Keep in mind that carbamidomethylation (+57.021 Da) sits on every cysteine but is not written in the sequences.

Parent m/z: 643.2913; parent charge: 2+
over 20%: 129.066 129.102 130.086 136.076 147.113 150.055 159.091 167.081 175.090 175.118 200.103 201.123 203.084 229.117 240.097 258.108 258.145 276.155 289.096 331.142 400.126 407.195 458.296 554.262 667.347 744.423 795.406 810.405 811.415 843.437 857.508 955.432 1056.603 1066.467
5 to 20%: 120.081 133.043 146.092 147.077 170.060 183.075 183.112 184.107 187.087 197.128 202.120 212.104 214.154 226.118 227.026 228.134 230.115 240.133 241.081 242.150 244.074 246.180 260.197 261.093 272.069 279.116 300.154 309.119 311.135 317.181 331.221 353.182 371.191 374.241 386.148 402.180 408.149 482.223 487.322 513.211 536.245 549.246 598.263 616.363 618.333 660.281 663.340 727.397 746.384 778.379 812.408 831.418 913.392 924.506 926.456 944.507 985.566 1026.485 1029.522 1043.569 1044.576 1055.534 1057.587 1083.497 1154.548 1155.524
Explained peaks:
  147.113 y1 +K
  276.155 y2 +E
  407.195 y3 +M
  554.262 y4 +F
  667.347 y5 +I
  795.406 y6 +Q
  955.432 y7 +C
  1083.497 y8 +Q
  203.084 b2 +MA
  331.142 b3 +Q
  129.102 y1-18
  130.086 y1-17
  258.145 y2-18
  778.379 y6-17
  1066.467 y8-17
  175.090 a2
  402.180 internal-CQI
  549.246 internal-CQIF
  120.081 F immonium
  133.043 C(cam) immonium
First choice: MAQCQIFMEK (confidence 99%)
Chemical formula: C54H88N14O16S3
Monoisotopic mass: 1284.5665 Da
Mass error: +1.2 ppm
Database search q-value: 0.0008
Species: Homo sapiens
Cleavage: one end was not made by the enzyme

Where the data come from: Sample organism: Homo sapiens. Peptides were produced with trypsin as the protease. Note that the data were acquired on Orbitrap Exploris 480 with HCD fragmentation.